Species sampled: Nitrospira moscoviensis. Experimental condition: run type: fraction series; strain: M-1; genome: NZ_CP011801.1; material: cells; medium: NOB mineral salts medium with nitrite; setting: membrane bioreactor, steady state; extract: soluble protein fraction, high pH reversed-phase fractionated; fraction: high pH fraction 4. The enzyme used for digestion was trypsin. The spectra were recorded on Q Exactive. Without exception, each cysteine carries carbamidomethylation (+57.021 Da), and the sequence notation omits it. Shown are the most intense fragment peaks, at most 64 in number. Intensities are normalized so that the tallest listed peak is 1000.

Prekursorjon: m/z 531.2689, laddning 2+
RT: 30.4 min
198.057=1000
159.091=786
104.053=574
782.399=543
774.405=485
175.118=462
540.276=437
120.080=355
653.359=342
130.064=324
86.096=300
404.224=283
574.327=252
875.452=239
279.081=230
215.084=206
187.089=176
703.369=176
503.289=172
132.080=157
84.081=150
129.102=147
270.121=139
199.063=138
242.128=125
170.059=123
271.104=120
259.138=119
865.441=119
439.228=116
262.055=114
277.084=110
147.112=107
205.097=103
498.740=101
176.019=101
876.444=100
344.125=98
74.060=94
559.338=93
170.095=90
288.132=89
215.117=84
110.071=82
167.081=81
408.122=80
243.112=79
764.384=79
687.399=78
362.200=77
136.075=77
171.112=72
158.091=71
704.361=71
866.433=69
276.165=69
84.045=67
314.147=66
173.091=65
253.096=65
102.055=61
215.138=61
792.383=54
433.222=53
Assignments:
mz,ion
159.091,imm(W)
774.405,y8
175.118,y1
404.224,y4
574.327,y6
875.452,y9
703.369,y7
503.289,y5
270.121,b2-H2O
74.060,imm(T)
288.132,b2
158.091,y1-NH3
84.045,imm(E-H2O)
102.055,imm(E)
First choice: WTAEAVGTAR
Conf.: 98%
Modified residues: none
Elemental formula: C46H72N14O15
Calculated mass: 1060.5302 Da
Precursor mass error: -6.5 ppm
Share of listed intensity explained: 29%
Bond coverage: 7 of 9
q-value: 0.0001
Source protein: Anhydro-N-acetylmuramic acid kinase (anmK, A0A0K2G7A3)
Protein positions: 286-295
Precursor neutral mass: 1060.523 Da
Residues the ladder does not order: G7-A9
Probable second peptide in the scan: M(ox)MEITYTR (2+, m/z 530.74): y2 276.165, b2 279.081, b3 408.122, y3 439.228, y4 540.276, y5 653.359, y6 782.399